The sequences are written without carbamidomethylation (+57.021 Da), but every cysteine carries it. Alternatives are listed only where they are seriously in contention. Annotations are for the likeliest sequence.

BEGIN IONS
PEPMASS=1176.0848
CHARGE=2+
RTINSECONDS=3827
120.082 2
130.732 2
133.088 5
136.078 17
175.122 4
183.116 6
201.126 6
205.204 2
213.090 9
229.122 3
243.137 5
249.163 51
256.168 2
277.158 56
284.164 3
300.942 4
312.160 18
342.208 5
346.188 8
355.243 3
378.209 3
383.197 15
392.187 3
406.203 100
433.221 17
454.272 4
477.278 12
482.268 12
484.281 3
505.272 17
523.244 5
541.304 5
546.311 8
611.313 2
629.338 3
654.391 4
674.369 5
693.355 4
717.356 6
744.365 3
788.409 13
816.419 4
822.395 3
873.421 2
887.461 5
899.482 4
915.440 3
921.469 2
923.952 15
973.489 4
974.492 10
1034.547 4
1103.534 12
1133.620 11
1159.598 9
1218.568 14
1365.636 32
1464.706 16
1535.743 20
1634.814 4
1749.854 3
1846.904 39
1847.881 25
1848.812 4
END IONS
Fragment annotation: y1 +R at 175.12, y3 +GN at 346.19, y4 +S at 433.22, y5 +L at 546.31, y6 +Q at 674.37, y7 +N at 788.41, y8 +W at 974.49, y9 +E at 1103.53, y10 +D at 1218.57, y11 +F at 1365.64, y12 +V at 1464.71, y13 +A at 1535.74, y14 +V at 1634.81, y15 +D at 1749.85, y16 +P at 1846.90, y16²⁺ at 923.95, y17²⁺ +V at 973.49, b2 +YI at 277.16, b3 +E at 406.20, b4 +V at 505.27, b6 +PD at 717.36, b7 +V at 816.42, b8 +A at 887.46, y16-NH3²⁺ at 915.44, a2 at 249.16, a3 at 378.21, a4 at 477.28, int(LS-H2O) at 183.12, int(LS) at 201.13, int(PD) at 213.09, int(EV) at 229.12, int(IE) at 243.14, int(VPD) at 312.16, int(IEV) at 342.21, int(PDVA) at 383.20, int(PDVAV) at 482.27, int(PDVAVF) at 629.34, immonium F at 120.08, immonium Y at 136.08
Best candidate: YIEVPDVAVFDEWNQLSGNR
Match probability: 99%
Modified residues: none
Error: +13.6 ppm
Explained intensity: 83%
Cleavages seen: 17 of 19
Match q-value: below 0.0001
Residues whose order the peaks leave open: Y1-I2, G18-N19

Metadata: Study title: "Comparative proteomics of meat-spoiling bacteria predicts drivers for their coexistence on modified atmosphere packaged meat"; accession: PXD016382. Sample details: material: bacterial cells; medium: meat simulation medium; time: exponential growth phase. Proteins were proteolysed with trypsin. MS/MS on Q Exactive HF-X, fragmentation by HCD.